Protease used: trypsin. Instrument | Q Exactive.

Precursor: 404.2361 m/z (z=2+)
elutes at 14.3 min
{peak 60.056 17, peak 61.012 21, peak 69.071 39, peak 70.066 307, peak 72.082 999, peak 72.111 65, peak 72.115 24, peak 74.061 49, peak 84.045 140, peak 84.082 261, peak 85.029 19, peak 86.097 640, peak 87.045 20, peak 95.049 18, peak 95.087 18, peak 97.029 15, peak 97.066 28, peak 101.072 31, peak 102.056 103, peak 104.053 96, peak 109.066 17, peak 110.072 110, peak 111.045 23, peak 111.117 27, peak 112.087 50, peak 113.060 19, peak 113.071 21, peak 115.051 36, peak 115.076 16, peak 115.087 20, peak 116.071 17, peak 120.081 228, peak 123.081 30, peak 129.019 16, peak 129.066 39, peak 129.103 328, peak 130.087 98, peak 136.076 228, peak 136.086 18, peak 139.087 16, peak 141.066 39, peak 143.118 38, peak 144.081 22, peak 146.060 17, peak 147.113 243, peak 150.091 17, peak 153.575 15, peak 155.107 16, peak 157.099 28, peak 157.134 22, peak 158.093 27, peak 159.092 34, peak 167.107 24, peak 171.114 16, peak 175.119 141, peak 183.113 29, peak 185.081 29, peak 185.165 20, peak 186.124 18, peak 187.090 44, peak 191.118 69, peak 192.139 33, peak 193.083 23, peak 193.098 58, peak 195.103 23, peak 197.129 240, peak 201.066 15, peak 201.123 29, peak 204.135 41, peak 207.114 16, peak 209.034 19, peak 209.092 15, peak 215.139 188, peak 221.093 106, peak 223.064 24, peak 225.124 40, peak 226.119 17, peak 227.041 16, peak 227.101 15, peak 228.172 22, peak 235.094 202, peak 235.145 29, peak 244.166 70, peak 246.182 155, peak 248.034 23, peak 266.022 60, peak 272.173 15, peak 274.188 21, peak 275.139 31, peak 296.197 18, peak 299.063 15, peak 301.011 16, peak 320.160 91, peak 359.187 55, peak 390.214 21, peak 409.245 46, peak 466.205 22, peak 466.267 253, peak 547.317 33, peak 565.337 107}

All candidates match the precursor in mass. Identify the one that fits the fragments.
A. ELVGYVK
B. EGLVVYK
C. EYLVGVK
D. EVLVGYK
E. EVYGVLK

A, ELVGYVK.

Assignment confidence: firm
Fragment ions: 72.08 (V immonium), 84.05 (E-H2O immonium), 84.08 (K-NH3 immonium), 86.10 (L/I immonium), 102.06 (a1), 129.10 (y1-H2O), 130.09 (y1-NH3), 136.08 (Y immonium), 147.11 (y1), 157.10 (int VG), 193.10 (int GY-CO), 215.14 (a2), 221.09 (int GY), 225.12 (b2-H2O), 228.17 (y2-H2O), 246.18 (y2), 320.16 (int VGY), 409.25 (y3), 466.27 (y4), 565.34 (y5)